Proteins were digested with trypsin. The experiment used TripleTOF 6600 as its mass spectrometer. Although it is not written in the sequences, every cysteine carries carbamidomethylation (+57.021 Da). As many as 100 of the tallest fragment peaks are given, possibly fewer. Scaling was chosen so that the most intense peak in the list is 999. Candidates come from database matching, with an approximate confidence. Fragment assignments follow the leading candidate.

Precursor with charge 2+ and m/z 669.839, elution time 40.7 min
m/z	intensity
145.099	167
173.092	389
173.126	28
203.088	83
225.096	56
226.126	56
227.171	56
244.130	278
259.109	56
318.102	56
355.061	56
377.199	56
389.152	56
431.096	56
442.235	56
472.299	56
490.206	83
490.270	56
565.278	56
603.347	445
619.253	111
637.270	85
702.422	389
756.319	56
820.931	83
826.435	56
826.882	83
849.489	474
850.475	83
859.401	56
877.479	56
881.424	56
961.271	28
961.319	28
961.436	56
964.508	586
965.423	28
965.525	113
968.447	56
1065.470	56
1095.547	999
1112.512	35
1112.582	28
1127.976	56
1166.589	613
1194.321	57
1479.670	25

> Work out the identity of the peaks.
603.35 is y5, 702.42 is y6, 849.49 is y7, 964.51 is y8, 1095.55 is y9, 1166.59 is y10, 173.09 is b2, 244.13 is b3, 490.21 is b5, 637.27 is b6, 619.25 is b6-H2O, 145.10 is a2, 389.15 is int(AAMD)

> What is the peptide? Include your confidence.
TAAMDFVSELVR (confidence 99%)